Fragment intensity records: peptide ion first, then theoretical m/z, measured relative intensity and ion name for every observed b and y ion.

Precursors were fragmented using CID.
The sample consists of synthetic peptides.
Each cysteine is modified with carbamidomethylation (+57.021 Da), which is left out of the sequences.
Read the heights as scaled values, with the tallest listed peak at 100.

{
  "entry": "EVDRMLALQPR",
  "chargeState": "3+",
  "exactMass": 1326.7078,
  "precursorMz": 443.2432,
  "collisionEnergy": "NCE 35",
  "peaks": [[136.589, 1, "y2++"], [175.119, 1, "y1"], [200.619, 4, "y3++"], [229.118, 1, "b2"], [257.161, 22, "y4++"], [272.172, 70, "y2"], [292.679, 23, "y5++"], [316.147, 1, "b5++"], [344.145, 1, "b3"], [372.689, 7, "b6++"], [400.230, 64, "y3"], [408.208, 7, "b7++"], [414.742, 1, "y7++"], [464.750, 8, "b8++"], [492.792, 1, "y8++"], [500.246, 1, "b4"], [513.314, 67, "y4"], [528.779, 8, "b9++"], [550.306, 9, "y9++"], [584.352, 100, "y5"], [599.840, 1, "y10++"], [631.287, 1, "b5"], [697.436, 3, "y6"], [744.371, 1, "b6"], [815.408, 2, "b7"], [828.476, 1, "y7"], [928.492, 1, "b8"], [1056.551, 1, "b9"]]
}

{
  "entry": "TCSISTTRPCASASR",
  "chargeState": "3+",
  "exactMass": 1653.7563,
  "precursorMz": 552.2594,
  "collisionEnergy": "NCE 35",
  "peaks": [[167.098, 1, "y3++"], [175.119, 1, "y1"], [246.132, 1, "y5++"], [262.086, 9, "b2"], [262.151, 9, "y2"], [326.148, 1, "y6++"], [333.188, 1, "y3"], [349.118, 3, "b3"], [374.674, 2, "y7++"], [420.220, 2, "y4"], [452.725, 2, "y8++"], [454.219, 5, "b8++"], [462.202, 4, "b4"], [491.257, 1, "y5"], [502.745, 9, "b9++"], [503.248, 9, "y9++"], [582.760, 1, "b10++"], [597.288, 25, "y11++"], [618.279, 1, "b11++"], [650.281, 1, "b6"], [651.288, 1, "y6"], [653.830, 18, "y12++"], [697.314, 100, "b13++"], [697.346, 100, "y13++"], [748.341, 6, "y7"], [751.329, 1, "b7"], [777.362, 3, "y14++"], [904.442, 1, "y8"], [907.430, 1, "b8"], [1004.483, 1, "b9"], [1005.489, 1, "y9"]]
}

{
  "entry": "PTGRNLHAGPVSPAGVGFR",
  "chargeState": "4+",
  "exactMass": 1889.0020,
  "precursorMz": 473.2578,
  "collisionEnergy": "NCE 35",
  "peaks": [[175.119, 1, "y1"], [190.108, 1, "y3++"], [199.108, 1, "b2"], [239.642, 4, "y4++"], [256.129, 1, "b3"], [268.153, 12, "y5++"], [283.156, 1, "b8+++"], [302.163, 1, "b9+++"], [303.672, 1, "y6++"], [322.187, 5, "y2"], [352.198, 100, "y7++"], [367.537, 1, "b11+++"], [379.209, 72, "y3"], [388.712, 1, "b7++"], [395.714, 5, "y8++"], [396.548, 14, "b12+++"], [412.230, 1, "b4"], [417.891, 1, "y13+++"], [424.230, 1, "b8++"], [428.898, 30, "b13+++"], [445.248, 1, "y9++"], [452.577, 73, "b14+++"], [452.741, 73, "b9++"], [455.586, 2, "y14+++"], [478.277, 3, "y4"], [501.267, 1, "b10++"], [504.607, 69, "b16+++"], [523.615, 14, "b17+++"], [535.299, 49, "y5"], [545.634, 1, "y16+++"], [550.802, 10, "b11++"], [564.641, 1, "y17+++"], [572.637, 1, "b18+++"], [594.318, 55, "b12++"], [606.336, 10, "y6"], [626.333, 1, "y13++"], [639.357, 1, "b6"], [678.363, 31, "b14++"], [703.389, 5, "y7"], [706.873, 65, "b15++"], [756.408, 1, "b16++"], [776.416, 1, "b7"], [784.918, 1, "b17++"], [790.421, 1, "y8"], [847.453, 1, "b8"], [858.452, 1, "b18++"], [889.489, 1, "y9"], [904.475, 1, "b9"]]
}

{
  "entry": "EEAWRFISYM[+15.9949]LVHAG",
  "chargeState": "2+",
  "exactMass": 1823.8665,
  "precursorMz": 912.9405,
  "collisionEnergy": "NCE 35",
  "peaks": [[259.092, 1, "b2"], [284.135, 14, "y3"], [330.130, 1, "b3"], [383.204, 3, "y4"], [447.213, 1, "y8++"], [496.288, 4, "y5"], [510.251, 1, "b8++"], [516.209, 1, "b4"], [577.289, 1, "y10++"], [591.783, 2, "b9++"], [643.323, 8, "y6"], [655.340, 2, "y11++"], [665.300, 7, "b10++"], [672.310, 4, "b5"], [721.842, 7, "b11++"], [748.379, 6, "y12++"], [771.376, 4, "b12++"], [783.898, 22, "y13++"], [806.387, 6, "y7"], [819.378, 7, "b6"], [839.906, 100, "b13++"], [848.419, 13, "y14++"], [875.424, 85, "b14++"], [893.419, 12, "y8"], [932.462, 19, "b7"], [1006.503, 2, "y9"], [1019.495, 5, "b8"], [1153.571, 3, "y10"], [1182.558, 12, "b9"], [1309.672, 1, "y11"], [1329.593, 8, "b10"], [1442.677, 10, "b11"], [1495.751, 1, "y12"], [1541.746, 58, "b12"], [1566.789, 1, "y13"]]
}

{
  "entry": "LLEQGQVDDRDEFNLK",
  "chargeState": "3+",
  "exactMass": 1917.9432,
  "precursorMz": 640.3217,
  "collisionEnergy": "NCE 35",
  "peaks": [[187.624, 1, "y3++"], [227.175, 8, "b2"], [260.197, 1, "y2"], [261.158, 1, "y4++"], [356.218, 3, "b3"], [374.240, 1, "y3"], [383.193, 1, "y6++"], [461.243, 3, "y7++"], [484.277, 3, "b4"], [518.757, 15, "y8++"], [521.308, 2, "y4"], [541.298, 2, "b5"], [576.270, 12, "y9++"], [625.804, 11, "y10++"], [635.307, 1, "b11++"], [650.351, 2, "y5"], [669.357, 1, "b6"], [689.833, 4, "y11++"], [718.344, 27, "y12++"], [765.378, 3, "y6"], [768.425, 1, "b7"], [782.374, 14, "y13++"], [830.384, 3, "b14++"], [846.895, 100, "y14++"], [883.452, 4, "b8"], [903.437, 10, "y15++"], [921.479, 1, "y7"], [998.479, 1, "b9"], [1036.506, 2, "y8"], [1151.533, 1, "y9"], [1154.580, 1, "b10"], [1250.601, 1, "y10"]]
}

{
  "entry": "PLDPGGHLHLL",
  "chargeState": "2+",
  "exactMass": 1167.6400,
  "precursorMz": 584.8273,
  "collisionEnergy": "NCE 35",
  "peaks": [[211.144, 10, "b2"], [245.186, 6, "y2"], [326.171, 63, "b3"], [337.666, 2, "b7++"], [345.208, 1, "y6++"], [373.719, 3, "y7++"], [382.245, 8, "y3"], [394.208, 1, "b8++"], [422.245, 21, "y8++"], [423.224, 3, "b4"], [462.738, 55, "b9++"], [479.759, 21, "y9++"], [480.245, 7, "b5"], [495.329, 7, "y4"], [519.280, 100, "b10++"], [536.301, 7, "y10++"], [537.267, 3, "b6"], [632.388, 2, "y5"], [674.326, 6, "b7"], [689.409, 4, "y6"], [746.431, 4, "y7"], [787.410, 9, "b8"], [843.484, 92, "y8"], [924.469, 9, "b9"], [958.510, 26, "y9"], [1037.553, 3, "b10"], [1071.595, 2, "y10"]]
}

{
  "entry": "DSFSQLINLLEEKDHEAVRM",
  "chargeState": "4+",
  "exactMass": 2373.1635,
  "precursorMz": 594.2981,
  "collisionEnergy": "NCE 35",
  "peaks": [[203.066, 19, "b2"], [203.118, 19, "y3++"], [248.127, 1, "y6+++"], [286.469, 2, "y7+++"], [303.157, 1, "y5++"], [306.159, 2, "y2"], [329.168, 3, "y8+++"], [350.135, 7, "b3"], [371.687, 3, "y6++"], [372.182, 4, "y9+++"], [405.228, 1, "y3"], [415.196, 28, "y10+++"], [429.200, 1, "y7++"], [437.167, 8, "b4"], [452.891, 6, "y11+++"], [476.265, 6, "y4"], [490.585, 5, "y12+++"], [493.248, 4, "y8++"], [528.600, 27, "y13+++"], [557.769, 8, "y9++"], [565.225, 11, "b5"], [566.294, 100, "y14+++"], [622.290, 19, "y10++"], [646.675, 93, "y16+++"], [678.309, 21, "b6"], [678.832, 21, "y11++"], [690.344, 2, "b18+++"], [735.375, 4, "y12++"], [742.366, 3, "y6"], [742.378, 3, "b19+++"], [753.719, 11, "y19+++"], [759.396, 1, "b13++"], [791.393, 4, "b7"], [792.396, 31, "y13++"], [816.909, 5, "b14++"], [848.938, 11, "y14++"], [857.393, 1, "y7"], [885.439, 1, "b15++"], [905.436, 14, "b8"], [905.480, 14, "y15++"], [969.509, 2, "y16++"], [985.479, 1, "b17++"], [985.488, 1, "y8"], [1013.025, 1, "y17++"], [1018.520, 2, "b9"], [1114.531, 2, "y9"], [1131.604, 2, "b10"], [1243.574, 1, "y10"], [1389.690, 1, "b12"]]
}

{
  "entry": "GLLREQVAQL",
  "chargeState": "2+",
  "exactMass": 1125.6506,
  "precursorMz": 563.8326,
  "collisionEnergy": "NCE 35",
  "peaks": [[171.113, 1, "b2"], [260.160, 10, "y2"], [284.197, 1, "b3"], [285.174, 1, "b5++"], [331.198, 13, "y3"], [349.203, 1, "b6++"], [398.737, 2, "b7++"], [430.266, 6, "y4"], [434.256, 10, "b8++"], [440.298, 6, "b4"], [478.780, 2, "y8++"], [498.285, 100, "b9++"], [535.322, 1, "y9++"], [558.325, 1, "y5"], [569.341, 1, "b5"], [687.367, 2, "y6"], [697.399, 12, "b6"], [796.468, 38, "b7"], [843.468, 2, "y7"], [867.505, 29, "b8"], [956.552, 1, "y8"], [995.563, 2, "b9"], [1069.636, 1, "y9"]]
}

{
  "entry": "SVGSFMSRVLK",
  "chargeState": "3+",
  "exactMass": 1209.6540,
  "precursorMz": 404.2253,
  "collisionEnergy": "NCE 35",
  "peaks": [[147.113, 1, "y1"], [187.108, 9, "b2"], [244.129, 1, "b3"], [258.187, 1, "y4++"], [260.197, 1, "y2"], [301.703, 1, "y5++"], [331.161, 1, "b4"], [359.265, 1, "y3"], [367.223, 1, "y6++"], [426.705, 1, "b8++"], [440.757, 1, "y7++"], [476.239, 1, "b9++"], [478.230, 1, "b5"], [484.273, 1, "y8++"], [512.784, 100, "y9++"], [515.366, 1, "y4"], [532.781, 1, "b10++"], [562.318, 1, "y10++"], [602.398, 1, "y5"], [609.270, 1, "b6"], [733.439, 1, "y6"], [880.507, 1, "y7"]]
}

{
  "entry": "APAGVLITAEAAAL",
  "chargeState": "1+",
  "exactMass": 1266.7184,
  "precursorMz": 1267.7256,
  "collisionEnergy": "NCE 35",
  "peaks": [[396.224, 1, "b5"], [474.256, 1, "y5"], [509.308, 2, "b6"], [545.293, 1, "y6"], [622.392, 6, "b7"], [646.341, 1, "y7"], [723.440, 7, "b8"], [759.425, 1, "y8"], [794.477, 10, "b9"], [872.509, 1, "y9"], [923.520, 23, "b10"], [971.577, 1, "y10"], [994.557, 47, "b11"], [1028.599, 1, "y11"], [1065.594, 84, "b12"], [1099.636, 1, "y12"], [1136.631, 100, "b13"], [1196.688, 1, "y13"]]
}

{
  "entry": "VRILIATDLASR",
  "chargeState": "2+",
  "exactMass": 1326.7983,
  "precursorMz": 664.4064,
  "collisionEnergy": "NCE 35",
  "peaks": [[256.177, 5, "b2"], [262.151, 1, "y2"], [333.188, 1, "y3"], [333.737, 1, "b6++"], [367.196, 1, "y7++"], [369.261, 2, "b3"], [384.261, 1, "b7++"], [441.774, 1, "b8++"], [446.272, 85, "y4"], [480.280, 1, "y9++"], [482.345, 3, "b4"], [498.316, 1, "b9++"], [533.835, 6, "b10++"], [561.299, 3, "y5"], [577.351, 1, "b11++"], [595.429, 6, "b5"], [614.872, 3, "y11++"], [666.466, 1, "b6"], [733.384, 19, "y7"], [767.514, 3, "b7"], [846.468, 14, "y8"], [882.541, 100, "b8"], [959.552, 14, "y9"], [995.625, 6, "b9"], [1066.662, 12, "b10"], [1072.636, 25, "y10"], [1153.694, 7, "b11"]]
}

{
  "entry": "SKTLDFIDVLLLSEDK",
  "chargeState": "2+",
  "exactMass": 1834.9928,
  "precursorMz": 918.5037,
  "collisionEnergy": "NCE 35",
  "peaks": [[262.140, 3, "y2"], [317.182, 3, "b3"], [391.182, 4, "y3"], [430.266, 7, "b4"], [478.214, 29, "y4"], [510.274, 2, "b9++"], [516.285, 1, "y9++"], [545.293, 33, "b5"], [566.816, 1, "b10++"], [591.298, 25, "y5"], [623.358, 2, "b11++"], [646.361, 1, "y11++"], [679.900, 1, "b12++"], [692.361, 16, "b6"], [704.383, 38, "y6"], [723.416, 3, "b13++"], [760.416, 3, "y13++"], [805.445, 39, "b7"], [810.940, 6, "y14++"], [817.467, 36, "y7"], [845.451, 5, "b15++"], [874.988, 23, "y15++"], [916.535, 1, "y8"], [920.472, 1, "b8"], [1019.541, 26, "b9"], [1031.562, 82, "y9"], [1132.625, 34, "b10"], [1144.646, 59, "y10"], [1245.709, 31, "b11"], [1291.714, 100, "y11"], [1358.793, 41, "b12"], [1406.741, 59, "y12"], [1445.825, 6, "b13"], [1519.825, 30, "y13"], [1574.868, 7, "b14"], [1620.873, 56, "y14"], [1689.895, 12, "b15"]]
}

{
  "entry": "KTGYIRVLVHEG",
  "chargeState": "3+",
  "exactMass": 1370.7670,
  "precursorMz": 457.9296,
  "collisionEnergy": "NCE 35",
  "peaks": [[144.089, 1, "b3++"], [205.082, 3, "y2"], [221.108, 1, "y4++"], [230.150, 1, "b2"], [282.163, 1, "b5++"], [287.171, 1, "b3"], [327.184, 1, "y6++"], [342.141, 4, "y3"], [360.214, 1, "b6++"], [405.235, 1, "y7++"], [409.748, 1, "b7++"], [441.209, 5, "y4"], [450.235, 1, "b4"], [461.777, 1, "y8++"], [466.290, 1, "b8++"], [515.824, 4, "b9++"], [543.309, 1, "y9++"], [554.293, 2, "y5"], [563.319, 4, "b5"], [571.819, 24, "y10++"], [584.353, 29, "b10++"], [622.343, 100, "y11++"], [648.875, 16, "b11++"], [653.362, 1, "y6"], [719.420, 1, "b6"], [809.463, 1, "y7"], [818.488, 1, "b7"], [922.547, 1, "y8"], [931.572, 1, "b8"], [1030.641, 1, "b9"], [1142.632, 1, "y10"]]
}

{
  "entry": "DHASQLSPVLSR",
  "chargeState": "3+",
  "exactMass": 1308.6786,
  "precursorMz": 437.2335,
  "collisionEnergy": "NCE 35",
  "peaks": [[131.579, 1, "y2++"], [175.119, 1, "y1"], [206.085, 1, "b4++"], [253.093, 1, "b2"], [262.151, 2, "y2"], [270.114, 1, "b5++"], [286.182, 81, "y5++"], [324.130, 1, "b3"], [326.656, 9, "b6++"], [329.698, 16, "y6++"], [370.172, 99, "b7++"], [375.235, 8, "y3"], [386.240, 1, "y7++"], [411.162, 1, "b4"], [418.698, 12, "b8++"], [450.269, 1, "y8++"], [468.233, 4, "b9++"], [474.303, 4, "y4"], [493.785, 1, "y9++"], [524.775, 4, "b10++"], [529.304, 1, "y10++"], [539.221, 5, "b5"], [568.291, 2, "b11++"], [571.356, 100, "y5"], [652.305, 12, "b6"], [658.388, 7, "y6"], [739.337, 27, "b7"], [771.472, 1, "y7"], [935.458, 1, "b9"]]
}